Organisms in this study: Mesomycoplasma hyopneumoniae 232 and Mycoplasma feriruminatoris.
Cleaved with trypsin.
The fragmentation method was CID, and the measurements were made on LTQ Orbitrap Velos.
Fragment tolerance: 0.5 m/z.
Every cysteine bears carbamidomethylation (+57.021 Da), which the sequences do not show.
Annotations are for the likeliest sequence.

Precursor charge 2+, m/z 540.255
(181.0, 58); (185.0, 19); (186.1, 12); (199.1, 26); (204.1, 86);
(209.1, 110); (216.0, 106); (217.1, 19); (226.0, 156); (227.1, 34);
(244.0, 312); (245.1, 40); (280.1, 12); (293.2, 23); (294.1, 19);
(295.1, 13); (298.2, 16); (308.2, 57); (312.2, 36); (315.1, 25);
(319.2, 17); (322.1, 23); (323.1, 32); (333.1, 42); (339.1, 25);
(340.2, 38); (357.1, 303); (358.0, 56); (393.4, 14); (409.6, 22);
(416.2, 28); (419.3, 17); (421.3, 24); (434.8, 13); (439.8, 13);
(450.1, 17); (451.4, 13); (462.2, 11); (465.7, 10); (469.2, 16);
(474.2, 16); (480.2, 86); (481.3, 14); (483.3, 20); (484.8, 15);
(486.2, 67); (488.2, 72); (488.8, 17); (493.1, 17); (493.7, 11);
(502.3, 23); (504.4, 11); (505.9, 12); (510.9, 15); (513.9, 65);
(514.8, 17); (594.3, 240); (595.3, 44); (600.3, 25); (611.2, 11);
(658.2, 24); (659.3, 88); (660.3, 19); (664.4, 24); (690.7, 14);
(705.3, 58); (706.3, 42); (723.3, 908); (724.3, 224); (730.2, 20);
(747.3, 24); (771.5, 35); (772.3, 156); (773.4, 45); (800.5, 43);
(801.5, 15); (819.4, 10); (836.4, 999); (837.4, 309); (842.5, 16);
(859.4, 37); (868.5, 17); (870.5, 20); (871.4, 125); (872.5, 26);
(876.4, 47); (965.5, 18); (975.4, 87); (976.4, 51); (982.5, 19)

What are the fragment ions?
mz,ion
204.1,y2
333.1,y3
480.2,y4
594.3,y5
723.3,y6
836.4,y7
483.3,y8^2
244.0,b2
357.1,b3
486.2,b4
600.3,b5
747.3,b6
876.4,b7
315.1,y3-H2O
705.3,y6-H2O
226.0,b2-H2O
339.1,b3-H2O
340.2,b3-NH3
730.2,b6-NH3
216.0,a2
358.0,b3 iso1
481.3,y4 iso1
595.3,y5 iso1
724.3,y6 iso1
837.4,y7 iso1

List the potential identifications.
NEIENFEGK [99%]